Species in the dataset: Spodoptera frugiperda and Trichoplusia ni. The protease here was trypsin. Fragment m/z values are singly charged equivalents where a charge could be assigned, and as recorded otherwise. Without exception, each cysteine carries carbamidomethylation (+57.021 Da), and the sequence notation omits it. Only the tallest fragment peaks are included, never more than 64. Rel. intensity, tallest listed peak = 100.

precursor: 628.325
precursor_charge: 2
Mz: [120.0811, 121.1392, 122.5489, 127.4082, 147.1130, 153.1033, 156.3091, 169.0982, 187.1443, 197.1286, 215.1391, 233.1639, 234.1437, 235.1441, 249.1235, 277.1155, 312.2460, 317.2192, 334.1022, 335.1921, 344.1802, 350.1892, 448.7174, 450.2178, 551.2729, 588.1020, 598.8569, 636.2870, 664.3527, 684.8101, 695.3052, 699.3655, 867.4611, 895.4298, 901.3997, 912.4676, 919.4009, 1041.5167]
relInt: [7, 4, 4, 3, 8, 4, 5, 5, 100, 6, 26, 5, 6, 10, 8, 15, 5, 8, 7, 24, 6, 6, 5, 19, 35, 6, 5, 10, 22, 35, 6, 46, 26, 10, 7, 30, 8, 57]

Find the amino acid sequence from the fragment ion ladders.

A precursor at m/z 628.325 with charge 2+ means a neutral mass of 1254.635 Da.

y ladder as read from the C-terminus, with water plus a proton (19.018) as the base:
y1 147.1130: +128.0952 = K
y2 234.1437: +87.0307 = S
y3 335.1921: +101.0484 = T
y4 450.2178: +115.0257 = perhaps D
y5 551.2729: +101.0551 = T
y6 664.3527: +113.0798 = L/I
y8 912.4676: +248.1149 = maybe F + T; order not shown
y9 1041.5167: +129.0491 = E
Step from the final y ion to the whole peptide (MH+): 214.13 = maybe L/I + T; order not shown

Reading the b ions from the N-terminus, with a proton (1.007) as the start:
b2 215.1391: +214.1318 = maybe L/I + T; order not shown
b3 344.1802: +129.0411 = E

Result: [214.1318 Da]E[248.1149 Da]LT[115.0257 Da]TSK, incomplete where a mass is shown. L = Leu or Ile.

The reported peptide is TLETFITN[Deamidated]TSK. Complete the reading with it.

214.1318 Da is TL, whose residues add up to 214.132.
248.1149 Da is TF, whose residues add up to 248.116.
115.0257 Da is N[Deamidated], whose residues add up to 115.027.
Calculated mass 1254.634 Da; observed 1254.635 Da.

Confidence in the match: 99%
Fragment ions: [(147.1130, "y1"), (234.1437, "y2"), (335.1921, "y3"), (450.2178, "y4"), (551.2729, "y5"), (664.3527, "y6"), (912.4676, "y8"), (1041.5167, "y9"), (215.1391, "b2"), (344.1802, "b3"), (895.4298, "y8-NH3"), (197.1286, "b2-H2O"), (187.1443, "a2"), (249.1235, "internal-TF"), (120.0811, "imm(F)")]